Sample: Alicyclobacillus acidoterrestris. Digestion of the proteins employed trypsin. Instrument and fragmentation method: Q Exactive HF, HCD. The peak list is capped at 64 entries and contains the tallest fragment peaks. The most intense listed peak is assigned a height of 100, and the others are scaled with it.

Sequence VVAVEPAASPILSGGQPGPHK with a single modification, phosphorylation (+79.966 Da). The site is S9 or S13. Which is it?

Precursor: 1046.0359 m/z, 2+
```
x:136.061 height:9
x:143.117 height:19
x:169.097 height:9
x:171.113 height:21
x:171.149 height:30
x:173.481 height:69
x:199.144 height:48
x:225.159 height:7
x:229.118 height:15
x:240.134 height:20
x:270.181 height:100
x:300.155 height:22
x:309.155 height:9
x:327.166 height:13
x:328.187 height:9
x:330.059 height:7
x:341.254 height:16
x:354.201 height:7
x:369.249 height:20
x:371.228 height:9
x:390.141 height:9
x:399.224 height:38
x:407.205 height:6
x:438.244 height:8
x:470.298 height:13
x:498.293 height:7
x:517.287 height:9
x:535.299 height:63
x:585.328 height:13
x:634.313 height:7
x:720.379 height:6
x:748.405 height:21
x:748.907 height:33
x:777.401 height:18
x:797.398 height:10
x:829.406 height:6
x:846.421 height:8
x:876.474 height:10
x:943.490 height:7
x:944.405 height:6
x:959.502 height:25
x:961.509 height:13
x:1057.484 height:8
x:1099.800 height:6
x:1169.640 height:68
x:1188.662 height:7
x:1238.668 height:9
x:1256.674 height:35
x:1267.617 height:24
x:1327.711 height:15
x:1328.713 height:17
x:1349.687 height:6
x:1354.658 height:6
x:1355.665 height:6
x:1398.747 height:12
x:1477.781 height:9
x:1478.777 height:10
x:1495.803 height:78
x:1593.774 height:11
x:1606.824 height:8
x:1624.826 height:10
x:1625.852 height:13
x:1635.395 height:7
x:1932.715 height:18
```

The modification sits at S13, so the peptide is VVAVEPAASPILS(+79.97)GGQPGPHK. When tested against y12(2+) at 634.313, y10 at 1057.484 and y12 at 1267.617, the placement at S13 holds and the placement at S9 does not.

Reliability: high, 99%
Ions assigned: 270.181: b3, 1495.803: y16-98, 1169.640: y12-98, 535.299: y5, 199.144: b2, 399.224: internal VAVE, 1256.674: y13-98, 748.907: y16-98(2+) 13C, 171.149: a2, 959.502: y10-98, 1267.617: y12, 300.155: internal AVE, 171.113: internal VA, 748.405: y16-98(2+), 369.249: b4, 240.134: internal PAA, 143.117: internal VA-28, 777.401: y8, 1328.713: y14-98 13C, 341.254: a4, 1327.711: y14-98, 229.118: internal VE, 327.166: internal PAAS, 585.328: y12-98(2+), 470.298: a5, 1398.747: y15-98, 1593.774: y16, 797.398: y16(2+), 169.097: internal PA, 846.421: y9-98, 438.244: y4, 1057.484: y10, 634.313: y12(2+), 498.293: b5, 1355.665: y13 13C, 944.405: y9, 720.379: y7, 1354.658: y13